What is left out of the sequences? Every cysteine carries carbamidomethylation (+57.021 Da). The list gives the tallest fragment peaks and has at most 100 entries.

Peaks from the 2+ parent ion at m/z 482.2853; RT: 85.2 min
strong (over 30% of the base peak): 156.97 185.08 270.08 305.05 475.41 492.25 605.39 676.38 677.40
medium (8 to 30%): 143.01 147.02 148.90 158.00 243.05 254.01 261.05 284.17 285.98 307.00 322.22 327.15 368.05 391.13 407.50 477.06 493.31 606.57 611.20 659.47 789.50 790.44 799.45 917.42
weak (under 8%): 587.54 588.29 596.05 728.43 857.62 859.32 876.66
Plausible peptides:
1) SSLALGIFR (99%)
Mods: none
Chemical formula: C44H74N12O12
Calculated monoisotopic mass: 962.5549 Da
Intensity explained: 49%
Bonds covered: 5 of 8
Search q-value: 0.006
Order not shown by the fragments: S2-L3, G6-I7, F8-R9
Identified fragments:
147.02  a2
156.97  b2-H2O or y1-H2O
270.08  b3-H2O
322.22  y2
492.25  y4
493.31  y4 isotope
605.39  y5
606.57  y5 isotope
659.47  y6-NH3
676.38  y6
789.50  y7 or b8
876.66  y8

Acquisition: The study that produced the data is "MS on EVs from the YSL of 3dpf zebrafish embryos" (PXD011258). The biological material was derived from Danio rerio. Digest: trypsin. Instrument: LTQ Orbitrap, HCD. Expect fragment mass errors of up to 0.5 m/z.